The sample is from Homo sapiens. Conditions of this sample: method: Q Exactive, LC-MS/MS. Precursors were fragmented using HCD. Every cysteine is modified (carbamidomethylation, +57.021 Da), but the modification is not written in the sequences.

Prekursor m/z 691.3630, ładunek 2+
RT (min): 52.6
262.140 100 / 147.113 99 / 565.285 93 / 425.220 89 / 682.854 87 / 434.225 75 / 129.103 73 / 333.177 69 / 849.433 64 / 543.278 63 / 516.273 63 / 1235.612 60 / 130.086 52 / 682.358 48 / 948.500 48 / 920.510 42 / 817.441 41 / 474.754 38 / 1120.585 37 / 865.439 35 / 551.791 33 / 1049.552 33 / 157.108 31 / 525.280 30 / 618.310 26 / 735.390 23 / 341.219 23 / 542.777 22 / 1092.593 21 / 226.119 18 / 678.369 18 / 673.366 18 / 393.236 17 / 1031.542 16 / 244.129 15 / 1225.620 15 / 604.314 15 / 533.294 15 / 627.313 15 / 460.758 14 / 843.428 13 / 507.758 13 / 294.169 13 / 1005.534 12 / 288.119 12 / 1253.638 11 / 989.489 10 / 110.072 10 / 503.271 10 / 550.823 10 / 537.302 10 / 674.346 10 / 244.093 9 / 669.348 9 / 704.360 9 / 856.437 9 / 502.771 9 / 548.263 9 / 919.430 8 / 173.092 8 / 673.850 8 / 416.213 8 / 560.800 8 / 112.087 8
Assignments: 147.11 -> y1+ | 262.14 -> y2+ | 333.18 -> y3+ | 434.23 -> y4+ | 533.29 -> y5+ | 704.36 -> y7+ | 817.44 -> y8+ | 989.49 -> y10+ | 1225.62 -> y12+ | 294.17 -> b2+ | 393.24 -> b3+ | 565.29 -> b5+ | 678.37 -> b6+ | 735.39 -> b7+ | 849.43 -> b8+ | 425.22 -> b8++ | 948.50 -> b9+ | 474.75 -> b9++ | 1049.55 -> b10+ | 525.28 -> b10++ | 1120.59 -> b11+ | 560.80 -> b11++ | 1235.61 -> b12+ | 618.31 -> b12++ | 129.10 -> y1-H2O+ | 130.09 -> y1-NH3+ | 244.13 -> y2-H2O+ | 416.21 -> y4-H2O+ | 548.26 -> b5-NH3+ | 1031.54 -> b10-H2O+ | 551.79 -> b11-H2O++ | 920.51 -> a9+ | 1092.59 -> a11+ | 682.36 -> precursor-H2O++ | 682.85 -> precursor-NH3++ | 173.09 -> internal TA | 288.12 -> internal TAD | 110.07 -> imm(H) | 112.09 -> imm(R-NH3)
Candidate: RHVGDLGNVTADK
Chance of being right: 0.99
Modified residues: none
Molecular formula: C57H96N20O20
Calculated monoisotopic mass: 1380.7110 Da
Mass error: +0.3 ppm
From protein: Superoxide dismutase [Cu-Zn] (SOD1, P00441)
Organism: Homo sapiens
Measured neutral mass: 1380.711 Da